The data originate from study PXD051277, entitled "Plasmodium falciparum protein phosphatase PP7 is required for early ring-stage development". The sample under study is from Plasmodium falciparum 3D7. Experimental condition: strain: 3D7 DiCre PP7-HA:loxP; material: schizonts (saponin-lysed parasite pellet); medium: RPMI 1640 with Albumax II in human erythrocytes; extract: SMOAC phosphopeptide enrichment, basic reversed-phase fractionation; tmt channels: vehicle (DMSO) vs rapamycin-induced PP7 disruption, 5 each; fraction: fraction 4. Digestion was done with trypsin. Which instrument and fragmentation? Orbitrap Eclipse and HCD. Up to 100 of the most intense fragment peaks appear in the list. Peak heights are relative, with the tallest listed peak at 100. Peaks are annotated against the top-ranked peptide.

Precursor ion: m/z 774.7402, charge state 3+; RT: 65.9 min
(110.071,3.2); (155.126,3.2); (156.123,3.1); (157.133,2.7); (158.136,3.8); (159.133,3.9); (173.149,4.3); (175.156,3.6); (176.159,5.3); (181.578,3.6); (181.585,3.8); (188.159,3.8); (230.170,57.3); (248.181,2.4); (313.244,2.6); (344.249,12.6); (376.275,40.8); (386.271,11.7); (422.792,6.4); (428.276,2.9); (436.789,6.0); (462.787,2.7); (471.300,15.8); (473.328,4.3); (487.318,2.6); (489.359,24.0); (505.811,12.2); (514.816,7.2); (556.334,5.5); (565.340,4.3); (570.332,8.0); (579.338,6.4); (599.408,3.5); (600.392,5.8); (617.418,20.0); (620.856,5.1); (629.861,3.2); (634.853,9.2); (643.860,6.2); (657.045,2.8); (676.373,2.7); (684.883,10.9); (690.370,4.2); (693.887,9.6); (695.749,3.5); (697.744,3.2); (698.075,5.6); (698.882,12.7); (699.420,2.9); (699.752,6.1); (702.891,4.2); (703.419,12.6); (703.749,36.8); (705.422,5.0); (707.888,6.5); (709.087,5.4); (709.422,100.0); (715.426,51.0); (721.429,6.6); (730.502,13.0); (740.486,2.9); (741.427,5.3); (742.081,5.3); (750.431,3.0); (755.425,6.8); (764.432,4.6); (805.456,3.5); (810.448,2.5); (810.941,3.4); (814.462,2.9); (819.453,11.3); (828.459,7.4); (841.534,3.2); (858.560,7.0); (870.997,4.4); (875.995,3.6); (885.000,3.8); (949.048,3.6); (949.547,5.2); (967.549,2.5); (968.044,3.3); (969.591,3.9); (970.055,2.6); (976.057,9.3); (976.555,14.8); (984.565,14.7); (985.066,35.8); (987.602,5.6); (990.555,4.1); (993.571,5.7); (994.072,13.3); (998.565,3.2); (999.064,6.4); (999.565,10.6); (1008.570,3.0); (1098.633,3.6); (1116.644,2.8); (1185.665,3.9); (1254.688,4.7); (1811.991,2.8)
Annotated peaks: 376.275 is y1 | 489.359 is y2 | 617.418 is y3 | 730.502 is y4 | 858.560 is y5 | 987.602 is y6 | 1116.644 is y7 | 386.271 is b1 | 436.789 is b3²⁺ | 599.408 is y3-H2O | 600.392 is y3-NH3 | 841.534 is y5-NH3 | 969.591 is y6-H2O | 1098.633 is y7-H2O | 1185.665 is y8-H3PO4 | 428.276 is b3-NH3²⁺ | 471.300 is b4-H3PO4²⁺ | 487.318 is a2 | 742.081 is prec-H3PO4³⁺ | 230.170 is whole tag
Peptide: [TMT6plex]-REK[TMT6plex]S[Phospho]S[Phospho]EEQLQIK[TMT6plex] (prob. 0.99)
Modified residues: a TMT 6/10/11-plex tag on the N-terminus, a TMT 6/10/11-plex tag on K3, phosphorylation on S4, phosphorylation on S5 and a TMT 6/10/11-plex tag on K12 | Calculated mass: 2321.2002 Da | Precursor error: -0.6 ppm | Share of listed intensity explained: 27% | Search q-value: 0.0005 | Protein: Uncharacterized protein (PF3D7_1228400, Q8I5D4) | Position in protein: 174-185 | Organism: Plasmodium falciparum | Measured neutral mass: 2321.199 Da